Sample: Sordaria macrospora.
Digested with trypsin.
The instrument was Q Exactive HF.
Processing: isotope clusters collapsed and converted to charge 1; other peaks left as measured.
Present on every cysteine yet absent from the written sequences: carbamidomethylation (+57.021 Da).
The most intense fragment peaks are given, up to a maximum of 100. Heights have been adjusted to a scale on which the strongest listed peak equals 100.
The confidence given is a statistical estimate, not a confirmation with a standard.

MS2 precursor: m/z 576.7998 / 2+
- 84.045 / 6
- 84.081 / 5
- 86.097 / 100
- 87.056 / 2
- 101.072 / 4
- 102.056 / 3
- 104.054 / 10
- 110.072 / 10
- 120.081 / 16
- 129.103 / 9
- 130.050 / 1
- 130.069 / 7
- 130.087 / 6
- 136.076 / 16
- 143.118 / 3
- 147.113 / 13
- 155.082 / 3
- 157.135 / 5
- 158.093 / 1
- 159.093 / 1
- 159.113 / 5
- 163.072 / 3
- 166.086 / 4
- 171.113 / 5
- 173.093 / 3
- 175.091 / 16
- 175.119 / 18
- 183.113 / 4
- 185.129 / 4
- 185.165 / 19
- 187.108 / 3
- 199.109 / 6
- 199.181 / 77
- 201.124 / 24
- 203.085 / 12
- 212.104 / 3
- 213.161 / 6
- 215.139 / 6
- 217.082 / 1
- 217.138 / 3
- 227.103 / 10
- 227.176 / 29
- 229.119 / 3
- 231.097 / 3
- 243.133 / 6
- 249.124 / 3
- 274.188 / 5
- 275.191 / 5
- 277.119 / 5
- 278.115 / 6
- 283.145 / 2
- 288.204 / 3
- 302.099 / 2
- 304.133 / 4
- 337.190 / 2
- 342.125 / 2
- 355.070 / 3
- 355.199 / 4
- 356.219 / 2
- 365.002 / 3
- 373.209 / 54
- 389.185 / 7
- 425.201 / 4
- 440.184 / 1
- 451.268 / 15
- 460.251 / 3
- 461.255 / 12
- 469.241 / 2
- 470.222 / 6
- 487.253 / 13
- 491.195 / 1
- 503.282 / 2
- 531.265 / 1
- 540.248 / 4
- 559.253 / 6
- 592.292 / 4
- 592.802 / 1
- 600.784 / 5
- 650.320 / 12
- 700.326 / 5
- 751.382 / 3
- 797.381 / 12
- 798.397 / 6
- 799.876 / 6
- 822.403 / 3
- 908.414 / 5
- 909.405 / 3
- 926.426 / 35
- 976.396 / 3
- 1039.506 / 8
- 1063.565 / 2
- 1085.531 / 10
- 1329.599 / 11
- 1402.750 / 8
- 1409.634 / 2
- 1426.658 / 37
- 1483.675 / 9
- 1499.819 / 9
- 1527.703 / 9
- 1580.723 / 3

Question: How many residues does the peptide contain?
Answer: 9 amino acid residues.

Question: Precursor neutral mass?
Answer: First m/z − 1.00728, then × 2: 1151.585 Da.

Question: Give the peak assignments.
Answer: 84.045 = Imm-E-18 | 84.081 = Imm-K-17 | 86.097 = Imm-L/I | 87.056 = Imm-N | 102.056 = Imm-E | 120.081 = Imm-F | 129.103 = y1-18 | 130.087 = y1-17 | 136.076 = Imm-Y | 147.113 = y1 | 199.109 = PE-28 internal | 199.181 = a2 | 212.104 = NP internal | 215.139 = LE-28 internal | 227.103 = PE internal | 227.176 = b2 | 243.133 = LE internal | 249.124 = EF-28 internal | 277.119 = EF internal | 278.115 = YN internal | 355.199 = y3-18 | 356.219 = b3 | 373.209 = y3 | 440.184 = EFY internal | 469.241 = y4-18 | 470.222 = y4-17 | 487.253 = y4 | 503.282 = b4 | 650.320 = y5 | 797.381 = y6 | 908.414 = y7-18 | 909.405 = y7-17 | 926.426 = y7 | 1039.506 = y8

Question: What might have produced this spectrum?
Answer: LLEFYNPEK (99%)

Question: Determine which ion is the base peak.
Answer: Peak m/z 86.097 -> Imm-L/I: the immonium ion of leucine or isoleucine.